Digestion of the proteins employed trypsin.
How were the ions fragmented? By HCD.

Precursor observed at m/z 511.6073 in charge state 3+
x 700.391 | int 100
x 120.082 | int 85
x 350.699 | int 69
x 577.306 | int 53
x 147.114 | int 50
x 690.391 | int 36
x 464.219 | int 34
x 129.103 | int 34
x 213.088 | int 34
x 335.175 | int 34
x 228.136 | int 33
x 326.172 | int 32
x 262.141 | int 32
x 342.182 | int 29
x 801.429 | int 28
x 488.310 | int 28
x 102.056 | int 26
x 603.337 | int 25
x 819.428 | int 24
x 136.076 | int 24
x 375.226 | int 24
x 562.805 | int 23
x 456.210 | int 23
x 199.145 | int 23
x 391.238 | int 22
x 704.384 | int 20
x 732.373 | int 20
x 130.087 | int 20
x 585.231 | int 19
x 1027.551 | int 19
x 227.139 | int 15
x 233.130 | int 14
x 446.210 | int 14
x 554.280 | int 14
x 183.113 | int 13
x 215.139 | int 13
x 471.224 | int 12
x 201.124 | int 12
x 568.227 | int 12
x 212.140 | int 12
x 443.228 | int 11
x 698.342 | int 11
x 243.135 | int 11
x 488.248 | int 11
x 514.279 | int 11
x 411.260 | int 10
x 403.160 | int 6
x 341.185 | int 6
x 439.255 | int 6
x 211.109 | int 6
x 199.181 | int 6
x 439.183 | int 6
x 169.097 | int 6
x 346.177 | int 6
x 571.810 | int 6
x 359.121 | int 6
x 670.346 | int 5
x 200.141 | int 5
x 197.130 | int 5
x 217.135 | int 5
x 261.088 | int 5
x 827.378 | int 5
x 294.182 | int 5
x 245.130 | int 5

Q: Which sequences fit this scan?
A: LNYPPFTPDILDK (almost certain, 99%)

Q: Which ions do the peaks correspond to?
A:
* 147.11 = y1
* 262.14 = y2
* 375.23 = y3
* 488.31 = y4
* 603.34 = y5
* 700.39 = y6
* 350.70 = y6^2
* 571.81 = y10^2
* 228.14 = b2
* 488.25 = b4
* 732.37 = b6
* 129.10 = y1-H2O
* 130.09 = y1-NH3
* 342.18 = y6-NH3^2
* 1027.55 = y9-H2O
* 514.28 = y9-H2O^2
* 562.81 = y10-H2O^2
* 211.11 = b2-NH3
* 471.22 = b4-NH3
* 200.14 = a2
* 704.38 = a6
* 213.09 = int PD
* 217.14 = int PF-CO
* 245.13 = int PF
* 326.17 = int PDI
* 346.18 = int PFT
* 439.26 = int PDIL
* 443.23 = int PPFT
* 554.28 = int PDILD
* 120.08 = Imm-F
* 136.08 = Imm-Y

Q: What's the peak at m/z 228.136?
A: The peak at m/z 228.136 comes from b2, that is, the first 2 residues (LN), charge 1+.

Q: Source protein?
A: Sucrase-isomaltase, intestinal (SI, P14410), residues 525 to 537.